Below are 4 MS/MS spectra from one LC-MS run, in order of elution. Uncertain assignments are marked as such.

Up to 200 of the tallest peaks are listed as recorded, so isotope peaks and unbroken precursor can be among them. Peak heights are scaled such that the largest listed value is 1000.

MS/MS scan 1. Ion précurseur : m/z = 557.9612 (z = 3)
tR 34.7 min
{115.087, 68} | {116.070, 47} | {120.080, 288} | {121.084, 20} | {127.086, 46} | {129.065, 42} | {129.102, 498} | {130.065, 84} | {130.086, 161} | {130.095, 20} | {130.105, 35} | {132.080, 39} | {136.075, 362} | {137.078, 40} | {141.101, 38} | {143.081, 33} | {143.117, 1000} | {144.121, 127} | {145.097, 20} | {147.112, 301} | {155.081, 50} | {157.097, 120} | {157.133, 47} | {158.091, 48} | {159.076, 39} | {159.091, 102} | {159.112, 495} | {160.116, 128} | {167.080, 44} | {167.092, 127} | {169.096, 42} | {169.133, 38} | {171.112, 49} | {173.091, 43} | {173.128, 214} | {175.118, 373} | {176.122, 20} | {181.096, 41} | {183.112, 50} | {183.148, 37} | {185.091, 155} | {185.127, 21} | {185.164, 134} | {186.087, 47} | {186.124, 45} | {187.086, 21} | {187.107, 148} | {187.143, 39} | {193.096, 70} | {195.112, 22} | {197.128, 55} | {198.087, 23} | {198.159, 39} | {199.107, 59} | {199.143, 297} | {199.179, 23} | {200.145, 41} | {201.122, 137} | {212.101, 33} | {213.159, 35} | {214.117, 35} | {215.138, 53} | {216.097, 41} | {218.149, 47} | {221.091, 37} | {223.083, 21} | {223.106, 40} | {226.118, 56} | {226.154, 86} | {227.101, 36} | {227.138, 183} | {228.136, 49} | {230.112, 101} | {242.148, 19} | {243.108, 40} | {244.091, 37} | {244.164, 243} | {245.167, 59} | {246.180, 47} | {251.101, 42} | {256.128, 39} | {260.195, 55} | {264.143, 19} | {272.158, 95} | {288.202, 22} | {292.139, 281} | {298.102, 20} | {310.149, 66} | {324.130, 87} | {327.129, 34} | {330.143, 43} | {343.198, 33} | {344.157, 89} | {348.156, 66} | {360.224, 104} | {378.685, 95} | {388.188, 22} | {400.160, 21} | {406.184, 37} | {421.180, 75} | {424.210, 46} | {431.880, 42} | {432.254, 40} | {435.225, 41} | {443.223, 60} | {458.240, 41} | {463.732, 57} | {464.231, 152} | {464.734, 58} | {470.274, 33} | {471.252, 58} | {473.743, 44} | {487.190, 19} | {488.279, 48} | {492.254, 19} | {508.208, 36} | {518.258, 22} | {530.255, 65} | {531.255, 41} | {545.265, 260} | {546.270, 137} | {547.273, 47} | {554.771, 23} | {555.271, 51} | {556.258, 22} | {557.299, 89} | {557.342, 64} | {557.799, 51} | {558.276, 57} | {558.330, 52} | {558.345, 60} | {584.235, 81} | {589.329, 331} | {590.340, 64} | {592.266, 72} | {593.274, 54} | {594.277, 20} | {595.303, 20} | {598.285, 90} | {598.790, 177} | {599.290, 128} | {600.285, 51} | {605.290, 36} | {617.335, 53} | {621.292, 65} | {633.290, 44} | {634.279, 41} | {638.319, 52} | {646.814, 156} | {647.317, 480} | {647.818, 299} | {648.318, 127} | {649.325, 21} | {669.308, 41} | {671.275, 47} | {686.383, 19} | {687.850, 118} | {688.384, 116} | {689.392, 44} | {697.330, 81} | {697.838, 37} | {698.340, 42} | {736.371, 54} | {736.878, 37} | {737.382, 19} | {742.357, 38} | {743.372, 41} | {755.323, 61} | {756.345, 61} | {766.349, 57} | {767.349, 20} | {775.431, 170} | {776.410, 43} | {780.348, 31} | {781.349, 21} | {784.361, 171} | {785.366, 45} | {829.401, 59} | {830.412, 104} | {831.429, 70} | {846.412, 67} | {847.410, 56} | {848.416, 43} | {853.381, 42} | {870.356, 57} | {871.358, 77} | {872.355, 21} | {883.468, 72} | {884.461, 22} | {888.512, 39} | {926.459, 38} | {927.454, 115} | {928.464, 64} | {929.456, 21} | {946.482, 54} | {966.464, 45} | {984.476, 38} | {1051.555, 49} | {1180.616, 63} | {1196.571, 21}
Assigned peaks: 147.112 y1 | 246.180 y2 | 360.224 y3 | 488.279 y4 | 589.329 y5 | 775.431 y7 | 888.512 y8 | 1180.616 y10 | 687.850 y11 2+ | 736.371 y12 2+ | 201.122 b2 | 492.254 b4 | 621.292 b5 | 784.361 b6 | 984.476 b8 | 129.102 y1-H2O | 130.086 y1-NH3 | 343.198 y3-NH3 | 470.274 y4-H2O | 471.252 y4-NH3 | 183.112 b2-H2O | 766.349 b6-H2O | 966.464 b8-H2O | 173.128 a2 | 344.157 TQN internal | 421.180 PH[Carbamidomethyl]E internal | 443.223 VTQN internal | 487.190 H[Carbamidomethyl]EY internal | 697.330 PH[Carbamidomethyl]EYL internal | 136.075 imm. Y | 137.078 imm. Y isotope | 698.340 PH[Carbamidomethyl]EYL internal isotope | 736.878 y12 2+ isotope | 737.382 y12 2+ 2nd isotope | 767.349 b6-H2O isotope | 785.366 b6 isotope
Hits:
#1 ISPH[Carbamidomethyl]EYLSVTQNVK: 65%
#2 ISPHE[Carbamidomethyl]YLSVTQNVK: 5%
Too few site-determining ions to place the modification firmly.

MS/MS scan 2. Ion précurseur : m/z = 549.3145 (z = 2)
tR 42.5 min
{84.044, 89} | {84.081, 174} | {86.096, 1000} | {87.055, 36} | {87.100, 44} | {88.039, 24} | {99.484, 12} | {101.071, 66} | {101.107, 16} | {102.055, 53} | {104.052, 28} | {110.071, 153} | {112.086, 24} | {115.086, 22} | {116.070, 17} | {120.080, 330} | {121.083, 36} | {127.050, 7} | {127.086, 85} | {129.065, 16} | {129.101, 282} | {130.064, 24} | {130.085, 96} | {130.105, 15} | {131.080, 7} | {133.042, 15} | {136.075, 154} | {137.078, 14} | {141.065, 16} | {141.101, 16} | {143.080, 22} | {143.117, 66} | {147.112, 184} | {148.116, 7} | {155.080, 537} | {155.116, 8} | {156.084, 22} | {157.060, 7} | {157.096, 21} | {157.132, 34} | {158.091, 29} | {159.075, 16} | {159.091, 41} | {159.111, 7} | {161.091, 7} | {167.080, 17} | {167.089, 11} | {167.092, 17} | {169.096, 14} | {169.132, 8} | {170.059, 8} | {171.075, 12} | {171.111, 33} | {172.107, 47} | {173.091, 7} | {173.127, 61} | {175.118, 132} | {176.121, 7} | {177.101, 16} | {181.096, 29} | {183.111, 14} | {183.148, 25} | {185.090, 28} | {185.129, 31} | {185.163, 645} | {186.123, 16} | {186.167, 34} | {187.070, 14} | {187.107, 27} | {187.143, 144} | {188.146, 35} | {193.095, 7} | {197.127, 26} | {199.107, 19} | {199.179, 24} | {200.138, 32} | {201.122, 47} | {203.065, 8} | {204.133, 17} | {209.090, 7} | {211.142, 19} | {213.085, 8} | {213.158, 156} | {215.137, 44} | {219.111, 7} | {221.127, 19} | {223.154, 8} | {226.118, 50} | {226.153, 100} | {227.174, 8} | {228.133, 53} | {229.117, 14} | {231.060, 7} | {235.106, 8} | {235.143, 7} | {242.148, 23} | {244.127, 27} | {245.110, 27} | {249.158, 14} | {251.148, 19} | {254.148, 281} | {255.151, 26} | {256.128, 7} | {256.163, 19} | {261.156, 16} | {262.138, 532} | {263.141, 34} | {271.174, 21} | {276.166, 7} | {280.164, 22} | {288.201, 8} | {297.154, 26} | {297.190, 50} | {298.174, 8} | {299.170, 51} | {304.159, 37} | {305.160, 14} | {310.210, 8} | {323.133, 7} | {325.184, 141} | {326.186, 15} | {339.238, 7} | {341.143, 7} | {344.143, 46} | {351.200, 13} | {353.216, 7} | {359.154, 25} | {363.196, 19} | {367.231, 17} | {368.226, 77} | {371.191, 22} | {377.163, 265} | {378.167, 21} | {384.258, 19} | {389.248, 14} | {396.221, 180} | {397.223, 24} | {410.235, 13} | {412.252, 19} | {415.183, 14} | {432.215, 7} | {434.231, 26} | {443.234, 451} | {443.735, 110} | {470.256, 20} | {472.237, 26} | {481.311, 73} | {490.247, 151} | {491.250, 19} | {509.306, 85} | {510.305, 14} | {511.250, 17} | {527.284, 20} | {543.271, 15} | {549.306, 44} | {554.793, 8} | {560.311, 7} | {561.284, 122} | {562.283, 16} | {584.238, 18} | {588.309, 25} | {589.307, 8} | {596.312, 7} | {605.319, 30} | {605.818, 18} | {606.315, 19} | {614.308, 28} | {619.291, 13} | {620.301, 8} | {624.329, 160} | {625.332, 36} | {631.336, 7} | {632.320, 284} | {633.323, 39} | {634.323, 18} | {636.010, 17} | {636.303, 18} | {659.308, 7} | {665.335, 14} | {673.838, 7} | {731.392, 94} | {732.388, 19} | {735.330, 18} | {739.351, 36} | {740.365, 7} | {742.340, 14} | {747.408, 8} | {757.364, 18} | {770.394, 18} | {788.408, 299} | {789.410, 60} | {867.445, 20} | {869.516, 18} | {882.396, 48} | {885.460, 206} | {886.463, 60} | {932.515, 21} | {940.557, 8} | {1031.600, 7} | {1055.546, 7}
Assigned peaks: 147.112 y1 | 262.138 y2 | 377.163 y3 | 490.247 y4 | 561.284 y5 | 632.320 y6 | 731.392 y7 | 788.408 y8 | 885.460 y9 | 443.234 y9 2+ | 213.158 b2 | 310.210 b3 | 367.231 b4 | 129.101 y1-H2O | 130.085 y1-NH3 | 244.127 y2-H2O | 245.110 y2-NH3 | 359.154 y3-H2O | 472.237 y4-H2O | 543.271 y5-H2O | 614.308 y6-H2O | 770.394 y8-H2O | 867.445 y9-H2O | 434.231 y9-H2O 2+ | 185.163 a2 | 339.238 a4 | 549.306 p 2+ | 115.086 AA-CO internal | 127.086 PG-CO internal | 143.080 AA internal | 143.117 VA-CO internal | 155.080 PG internal | 157.096 GV internal | 157.132 AL-CO internal | 171.111 VA internal | 183.148 LP-CO internal | 185.129 AL internal | 201.122 LN[Deamidated]-CO internal | 203.065 N[Deamidated]D-CO internal | 211.142 LP internal | 228.133 GVA internal | 229.117 LN[Deamidated] internal | 231.060 N[Deamidated]D internal | 242.148 VAA internal | 254.148 PGV internal | 256.163 AAL internal | 299.170 GVAA internal | 325.184 PGVA internal | 344.143 LN[Deamidated]D internal | 371.191 AALN[Deamidated] internal | 396.221 PGVAA internal | 509.306 PGVAAL internal | 84.081 imm. K-NH3 | 86.096 imm. L/I | 88.039 imm. D | 101.107 imm. K | 87.100 imm. L/I isotope | 130.105 y1-H2O isotope | 148.116 y1 isotope | 156.084 PG internal isotope | 186.167 a2 isotope | 255.151 PGV internal isotope | 263.141 y2 isotope | 326.186 PGVA internal isotope | 378.167 y3 isotope | 397.223 PGVAA internal isotope | 443.735 y9 2+ isotope | 491.250 y4 isotope | 510.305 PGVAAL internal isotope | 562.283 y5 isotope | 633.323 y6 isotope | 634.323 y6 2nd isotope | 789.410 y8 isotope | 886.463 y9 isotope
Hits:
#1 VLPGVAALN[Deamidated]DK: 99%

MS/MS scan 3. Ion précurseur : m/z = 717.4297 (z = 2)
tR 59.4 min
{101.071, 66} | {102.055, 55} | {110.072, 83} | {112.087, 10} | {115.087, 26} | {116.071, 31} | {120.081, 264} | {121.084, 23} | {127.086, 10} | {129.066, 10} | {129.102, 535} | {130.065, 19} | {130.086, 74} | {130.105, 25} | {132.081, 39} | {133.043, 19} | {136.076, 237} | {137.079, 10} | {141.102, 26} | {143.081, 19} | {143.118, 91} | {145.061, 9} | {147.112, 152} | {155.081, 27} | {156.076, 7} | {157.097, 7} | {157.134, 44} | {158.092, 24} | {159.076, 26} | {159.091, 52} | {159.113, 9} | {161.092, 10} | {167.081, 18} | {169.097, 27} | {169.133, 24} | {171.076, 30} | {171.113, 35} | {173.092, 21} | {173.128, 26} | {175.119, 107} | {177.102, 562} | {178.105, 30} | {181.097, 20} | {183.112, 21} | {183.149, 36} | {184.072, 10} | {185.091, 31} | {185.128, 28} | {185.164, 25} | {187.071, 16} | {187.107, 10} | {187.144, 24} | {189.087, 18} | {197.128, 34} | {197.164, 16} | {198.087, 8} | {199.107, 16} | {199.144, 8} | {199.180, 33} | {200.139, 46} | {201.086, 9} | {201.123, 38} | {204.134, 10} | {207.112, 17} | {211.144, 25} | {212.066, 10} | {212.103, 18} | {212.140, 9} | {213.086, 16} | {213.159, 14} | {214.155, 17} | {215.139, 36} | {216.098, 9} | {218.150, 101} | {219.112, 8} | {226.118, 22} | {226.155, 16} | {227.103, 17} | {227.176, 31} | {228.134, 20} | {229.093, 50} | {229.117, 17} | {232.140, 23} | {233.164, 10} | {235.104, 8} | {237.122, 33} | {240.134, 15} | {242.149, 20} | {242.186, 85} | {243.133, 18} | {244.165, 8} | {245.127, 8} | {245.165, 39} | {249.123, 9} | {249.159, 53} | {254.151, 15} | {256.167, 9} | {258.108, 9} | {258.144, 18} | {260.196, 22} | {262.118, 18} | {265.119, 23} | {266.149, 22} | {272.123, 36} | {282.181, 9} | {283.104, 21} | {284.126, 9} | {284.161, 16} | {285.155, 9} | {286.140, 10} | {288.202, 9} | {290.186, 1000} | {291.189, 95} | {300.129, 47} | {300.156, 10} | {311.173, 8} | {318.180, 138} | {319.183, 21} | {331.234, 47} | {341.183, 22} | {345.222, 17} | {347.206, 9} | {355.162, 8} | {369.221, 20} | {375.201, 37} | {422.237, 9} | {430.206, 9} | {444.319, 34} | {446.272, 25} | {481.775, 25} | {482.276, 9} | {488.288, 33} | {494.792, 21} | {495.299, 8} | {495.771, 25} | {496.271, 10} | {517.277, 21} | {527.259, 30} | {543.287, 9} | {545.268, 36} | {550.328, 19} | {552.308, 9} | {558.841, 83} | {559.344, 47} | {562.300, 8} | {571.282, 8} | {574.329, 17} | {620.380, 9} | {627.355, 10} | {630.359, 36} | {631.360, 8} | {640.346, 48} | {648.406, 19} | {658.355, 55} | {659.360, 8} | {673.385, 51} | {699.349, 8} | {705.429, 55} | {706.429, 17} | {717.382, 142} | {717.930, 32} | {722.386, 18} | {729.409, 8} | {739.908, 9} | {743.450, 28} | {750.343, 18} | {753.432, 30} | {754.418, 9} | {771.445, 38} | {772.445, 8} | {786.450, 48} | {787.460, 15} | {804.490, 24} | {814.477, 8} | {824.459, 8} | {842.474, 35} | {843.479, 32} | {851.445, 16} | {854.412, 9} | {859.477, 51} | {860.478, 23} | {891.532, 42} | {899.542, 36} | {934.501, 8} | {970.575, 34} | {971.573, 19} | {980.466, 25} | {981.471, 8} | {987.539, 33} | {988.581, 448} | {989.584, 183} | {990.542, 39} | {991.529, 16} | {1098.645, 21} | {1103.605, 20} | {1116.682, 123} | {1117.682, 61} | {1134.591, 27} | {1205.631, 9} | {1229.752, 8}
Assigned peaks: 147.112 y1 | 218.150 y2 | 331.234 y3 | 444.319 y4 | 648.406 y6 | 705.429 y7 | 804.490 y8 | 891.532 y9 | 988.581 y10 | 494.792 y10 2+ | 1116.682 y11 | 558.841 y11 2+ | 1229.752 y12 | 318.180 b2 | 446.272 b3 | 630.359 b5 | 786.450 b7 | 422.237 b8 2+ | 990.542 b9 | 495.771 b9 2+ | 552.308 b10 2+ | 129.102 y1-H2O | 130.086 y1-NH3 | 200.139 y2-H2O | 201.123 y2-NH3 | 970.575 y10-H2O | 550.328 y11-NH3 2+ | 177.102 a1 | 290.186 a2 | 157.097 VG internal | 157.134 LA-CO internal | 159.113 SV-CO internal | 167.081 PS-H2O internal | 169.097 SV-H2O internal | 185.091 PS internal | 185.128 LA internal | 187.107 SV internal | 199.180 LL-CO internal | 226.155 KP internal | 227.176 LL internal | 242.186 LK internal | 262.118 GGF internal | 266.149 PSV-H2O internal | 284.161 PSV internal | 341.183 PSVG internal | 375.201 GGFL internal | 545.268 PSVGGF internal | 120.081 imm. F | 121.084 imm. F isotope | 130.105 y1-H2O isotope | 178.105 a1 isotope | 291.189 a2 isotope | 319.183 b2 isotope | 495.299 y10 2+ isotope | 496.271 b9 2+ isotope | 559.344 y11 2+ isotope | 631.360 b5 isotope | 706.429 y7 isotope | 787.460 b7 isotope | 971.573 y10-H2O isotope | 989.584 y10 isotope | 1117.682 y11 isotope
Hits:
#1 [Carbamidomethyl]-FLKPSVGGFLLAK: 70%

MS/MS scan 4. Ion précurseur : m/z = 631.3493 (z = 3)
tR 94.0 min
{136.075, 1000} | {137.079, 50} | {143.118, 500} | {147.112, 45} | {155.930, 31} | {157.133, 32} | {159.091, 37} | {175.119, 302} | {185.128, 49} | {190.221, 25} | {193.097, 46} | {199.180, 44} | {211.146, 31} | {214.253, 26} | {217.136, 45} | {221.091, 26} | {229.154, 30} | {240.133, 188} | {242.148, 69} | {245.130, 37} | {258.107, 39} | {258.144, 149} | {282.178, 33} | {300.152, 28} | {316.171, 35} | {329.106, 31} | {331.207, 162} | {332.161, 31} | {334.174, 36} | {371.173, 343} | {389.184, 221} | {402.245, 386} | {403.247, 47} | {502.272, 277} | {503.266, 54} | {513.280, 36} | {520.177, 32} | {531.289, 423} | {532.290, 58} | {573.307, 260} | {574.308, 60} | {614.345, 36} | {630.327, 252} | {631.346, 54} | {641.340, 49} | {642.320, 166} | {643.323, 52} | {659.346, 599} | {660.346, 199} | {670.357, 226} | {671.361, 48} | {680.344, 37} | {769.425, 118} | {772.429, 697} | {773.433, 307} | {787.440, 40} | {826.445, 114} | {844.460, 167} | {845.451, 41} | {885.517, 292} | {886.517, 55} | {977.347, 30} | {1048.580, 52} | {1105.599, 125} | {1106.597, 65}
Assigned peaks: 175.119 y1 | 331.207 y3 | 402.245 y4 | 531.289 y5 | 659.346 y6 | 772.429 y7 | 885.517 y8 | 1048.580 y9 | 1105.599 y10 | 258.144 b2 | 787.440 b7 | 844.460 b8 | 513.280 y5-H2O | 641.340 y6-H2O | 642.320 y6-NH3 | 240.133 b2-H2O | 670.357 b6-H2O | 769.425 b7-H2O | 826.445 b8-H2O | 143.118 a1 | 631.346 p 3+ | 157.133 LA-CO internal | 185.128 LA internal | 193.097 GY-CO internal | 221.091 GY internal | 242.148 IQ internal | 258.107 QE internal | 332.161 M[Oxidation]LA internal | 334.174 GYL internal | 136.075 imm. Y | 137.079 imm. Y isotope | 403.247 y4 isotope | 532.290 y5 isotope | 643.323 y6-NH3 isotope | 660.346 y6 isotope | 671.361 b6-H2O isotope | 773.433 y7 isotope | 886.517 y8 isotope | 1106.597 y10 isotope
Hits:
#1 [Carbamidomethyl]-ISM[Oxidation]LAVVGYLIQEAGVR: 45%

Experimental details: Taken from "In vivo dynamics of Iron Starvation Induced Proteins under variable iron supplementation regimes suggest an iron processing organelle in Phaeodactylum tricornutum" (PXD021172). The material is from Phaeodactylum tricornutum. Protease for the digest: trypsin. The mass spectrometer was Q Exactive Plus.